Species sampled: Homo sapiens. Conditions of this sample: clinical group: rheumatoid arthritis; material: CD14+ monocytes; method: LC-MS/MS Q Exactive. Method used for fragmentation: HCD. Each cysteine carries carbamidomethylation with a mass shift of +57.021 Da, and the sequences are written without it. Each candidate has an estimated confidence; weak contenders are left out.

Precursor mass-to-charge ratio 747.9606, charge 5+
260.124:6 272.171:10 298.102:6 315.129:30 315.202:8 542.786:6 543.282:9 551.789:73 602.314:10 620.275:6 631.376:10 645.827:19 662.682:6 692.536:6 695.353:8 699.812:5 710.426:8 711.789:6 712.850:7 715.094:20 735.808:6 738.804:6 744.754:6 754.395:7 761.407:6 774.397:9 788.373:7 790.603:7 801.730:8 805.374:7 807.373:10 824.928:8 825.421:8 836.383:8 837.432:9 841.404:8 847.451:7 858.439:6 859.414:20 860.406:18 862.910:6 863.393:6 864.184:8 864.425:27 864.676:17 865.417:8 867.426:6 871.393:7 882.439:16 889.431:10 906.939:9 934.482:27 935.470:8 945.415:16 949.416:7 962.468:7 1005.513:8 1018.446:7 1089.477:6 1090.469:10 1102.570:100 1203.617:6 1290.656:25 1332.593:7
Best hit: EASATKCIACQNPGKQNQTTSAVSTPASSETSKAPK - 90%
Mass error: -4.6 ppm
Intensity explained: 42%
Species: Homo sapiens
Observed mass: 3734.767 Da
Fragment assignments:
260.124 6 a3
272.171 10 unassigned
298.102 6 unassigned
315.129 30 unassigned
315.202 8 y3
542.786 6 y11-H2O^2
543.282 9 y11-NH3^2
551.789 73 y11^2
602.314 10 y12^2
620.275 6 unassigned
631.376 10 y6
645.827 19 y13^2
662.682 6 unassigned
692.536 6 unassigned
695.353 8 unassigned
699.812 5 unassigned
710.426 8 unassigned
711.789 6 unassigned
712.850 7 unassigned
715.094 20 unassigned
735.808 6 unassigned
738.804 6 unassigned
744.754 6 unassigned
754.395 7 unassigned
761.407 6 unassigned
774.397 9 y16^2
788.373 7 unassigned
790.603 7 unassigned
801.730 8 unassigned
805.374 7 unassigned
807.373 10 unassigned
824.928 8 y17^2
825.421 8 unassigned
836.383 8 unassigned
837.432 9 unassigned
841.404 8 unassigned
847.451 7 y8
858.439 6 unassigned
859.414 20 unassigned
860.406 18 unassigned
862.910 6 unassigned
863.393 6 unassigned
864.184 8 unassigned
864.425 27 unassigned
864.676 17 unassigned
865.417 8 unassigned
867.426 6 unassigned
871.393 7 unassigned
882.439 16 unassigned
889.431 10 unassigned
906.939 9 unassigned
934.482 27 y9
935.470 8 unassigned
945.415 16 unassigned
949.416 7 unassigned
962.468 7 unassigned
1005.513 8 y10
1018.446 7 unassigned
1089.477 6 unassigned
1090.469 10 unassigned
1102.570 100 y11
1203.617 6 y12
1290.656 25 y13
1332.593 7 unassigned